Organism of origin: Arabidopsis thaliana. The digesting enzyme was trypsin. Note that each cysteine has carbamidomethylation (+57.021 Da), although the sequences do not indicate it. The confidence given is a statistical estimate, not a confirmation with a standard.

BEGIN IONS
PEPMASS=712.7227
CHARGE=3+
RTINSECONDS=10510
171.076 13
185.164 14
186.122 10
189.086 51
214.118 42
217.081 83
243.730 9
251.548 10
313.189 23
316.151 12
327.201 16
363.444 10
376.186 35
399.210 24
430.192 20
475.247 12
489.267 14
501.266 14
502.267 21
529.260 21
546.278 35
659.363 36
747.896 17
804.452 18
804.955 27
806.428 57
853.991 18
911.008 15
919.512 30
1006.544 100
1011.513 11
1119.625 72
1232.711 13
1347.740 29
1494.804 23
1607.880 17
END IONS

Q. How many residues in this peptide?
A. The peptide has 18 residues.

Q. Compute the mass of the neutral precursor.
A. Result 2135.146 Da; calc: (m/z − 1.00728) × 3.

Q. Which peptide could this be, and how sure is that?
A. SEVNVLFDILSIFLFHSR
Est. probability: 99%
Alternative assignments: nothing close

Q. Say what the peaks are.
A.
ion	m/z
y8	1006.54
b2	217.08
y9	1119.63
y6	806.43
a2	189.09
internal VN	214.12
y5	659.36
internal LFD	376.19
y4	546.28
y7	919.51
y11	1347.74
y13^2+ isotope	804.96
y3	399.21
y12	1494.80
internal VNV	313.19
b5	529.26
b4	430.19
y14^2+	853.99
y13^2+	804.45
y13	1607.88
internal NVL	327.20
y15^2+	911.01
a5	501.27
internal LFDI	489.27
y10	1232.71
b3	316.15
internal VN-CO	186.12

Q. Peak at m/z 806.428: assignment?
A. Ion y6 is the peak at m/z 806.428: the last 6 residues (FLFHSR), charge 1+.

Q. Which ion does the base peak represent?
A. Identity of m/z 1006.544: y8 - the last 8 residues (SIFLFHSR), charge 1+.